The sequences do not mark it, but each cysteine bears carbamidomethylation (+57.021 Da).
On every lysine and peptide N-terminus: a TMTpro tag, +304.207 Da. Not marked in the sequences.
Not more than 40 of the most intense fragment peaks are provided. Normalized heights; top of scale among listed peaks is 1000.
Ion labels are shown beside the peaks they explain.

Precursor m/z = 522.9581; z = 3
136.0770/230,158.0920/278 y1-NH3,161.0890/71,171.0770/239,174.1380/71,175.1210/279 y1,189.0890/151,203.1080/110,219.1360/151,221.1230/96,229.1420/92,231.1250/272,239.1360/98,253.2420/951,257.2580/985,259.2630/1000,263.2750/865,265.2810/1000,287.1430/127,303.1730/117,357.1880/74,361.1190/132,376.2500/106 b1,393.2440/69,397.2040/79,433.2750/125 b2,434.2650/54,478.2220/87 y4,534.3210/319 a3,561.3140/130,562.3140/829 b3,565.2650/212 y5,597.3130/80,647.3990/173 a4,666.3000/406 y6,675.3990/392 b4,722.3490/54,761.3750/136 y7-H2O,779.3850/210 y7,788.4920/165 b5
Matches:
1. AGELILTSESSR | almost certain, 99%
Modifications: only the fixed ones | Calculated monoisotopic mass: 1565.8585 Da | Neutral mass: 1565.852 Da | Order not shown by the fragments: E9-S11

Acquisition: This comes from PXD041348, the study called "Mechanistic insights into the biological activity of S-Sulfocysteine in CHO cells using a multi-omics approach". Species of origin: Cricetulus griseus. Sample details: run type: fraction series; strain: CHO-K1 GS; material: cells; extract: tryptic peptides, high pH reversed-phase fraction; fraction: fraction 2. Proteolysis: trypsin. Mass spectrometer: timsTOF Pro.